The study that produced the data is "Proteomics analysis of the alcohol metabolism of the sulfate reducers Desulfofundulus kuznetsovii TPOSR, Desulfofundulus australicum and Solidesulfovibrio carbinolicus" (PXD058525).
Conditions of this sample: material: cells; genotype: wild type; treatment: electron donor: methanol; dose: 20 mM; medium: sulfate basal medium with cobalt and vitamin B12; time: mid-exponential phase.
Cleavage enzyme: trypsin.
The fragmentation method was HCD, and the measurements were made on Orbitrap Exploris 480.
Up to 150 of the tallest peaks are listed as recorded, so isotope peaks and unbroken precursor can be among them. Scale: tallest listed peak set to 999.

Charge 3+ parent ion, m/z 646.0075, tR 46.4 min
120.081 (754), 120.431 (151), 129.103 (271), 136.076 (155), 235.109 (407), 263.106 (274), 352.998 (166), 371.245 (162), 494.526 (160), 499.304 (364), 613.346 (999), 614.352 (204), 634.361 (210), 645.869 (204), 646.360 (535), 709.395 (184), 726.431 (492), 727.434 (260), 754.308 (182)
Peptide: DFGFEGTPVFLINGAPVR (90%)
Calculated mass: 1934.9890 Da
Explained intensity: 70%
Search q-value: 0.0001
Observed mass: 1935.001 Da
Stretches of unproven order: D1-F2, G3-T7, P8-L11, G14-A15, P16-R18
Ion assignments:
ion	m/z
y6	613.346
immonium F	120.081
y7	726.431
a2	235.109
y5	499.304
b2	263.106
y7 isotope	727.434
y6 isotope	614.352
y7-NH3	709.395
b7	754.308
y3	371.245